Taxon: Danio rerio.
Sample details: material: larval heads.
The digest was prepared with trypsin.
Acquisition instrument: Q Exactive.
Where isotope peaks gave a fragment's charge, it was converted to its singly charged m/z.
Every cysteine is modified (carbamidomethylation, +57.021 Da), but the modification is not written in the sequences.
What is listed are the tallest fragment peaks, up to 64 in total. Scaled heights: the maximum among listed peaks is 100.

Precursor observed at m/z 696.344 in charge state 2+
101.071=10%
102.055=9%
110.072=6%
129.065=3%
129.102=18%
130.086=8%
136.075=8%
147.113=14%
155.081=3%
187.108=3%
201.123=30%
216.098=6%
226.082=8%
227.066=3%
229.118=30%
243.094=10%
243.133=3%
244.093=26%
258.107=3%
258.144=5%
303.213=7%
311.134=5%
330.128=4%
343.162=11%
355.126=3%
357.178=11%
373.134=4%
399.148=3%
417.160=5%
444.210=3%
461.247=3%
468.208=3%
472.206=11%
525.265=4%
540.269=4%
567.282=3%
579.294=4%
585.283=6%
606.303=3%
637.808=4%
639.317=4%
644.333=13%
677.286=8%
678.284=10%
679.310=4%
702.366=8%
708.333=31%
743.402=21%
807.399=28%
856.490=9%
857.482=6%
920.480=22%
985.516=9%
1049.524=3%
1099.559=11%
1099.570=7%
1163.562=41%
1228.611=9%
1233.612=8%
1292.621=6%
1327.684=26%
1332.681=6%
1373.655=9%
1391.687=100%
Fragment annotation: 147.113: y1 +K, 303.213: y2 +R, 579.294: y4 +M(+15.99)E, 708.333: y5 +E, 807.399: y6 +V, 920.480: y7 +L, 1049.524: y8 +E, 525.265: y8 2+, 1163.562: y9 +N, 1292.621: y10 +E, 229.118: b2 +VE, 343.162: b3 +N, 472.206: b4 +E, 585.283: b5 +L, 129.102: y1-H2O, 130.086: y1-NH3, 644.333: y5-CH4SO, 743.402: y6-CH4SO, 856.490: y7-CH4SO, 1099.570: y9-CH4SO, 1228.611: y10-CH4SO, 637.808: y10-H2O 2+, 567.282: b5-H2O, 201.123: a2, 444.210: a4, 1391.687: parent, 355.126: int(ENE-H2O), 357.178: int(NEL), 373.134: int(ENE), 102.055: Imm-E
Candidates, best first:
1. VENELVEM(+15.99)ERK	99%
Mods: oxidation on M8
Backbone bonds with an ion: 9 of 10
Protein: Myosin-10 isoform X1 (myh10, A0A8M3BA62)
Protein positions: 912-922
Organism: Danio rerio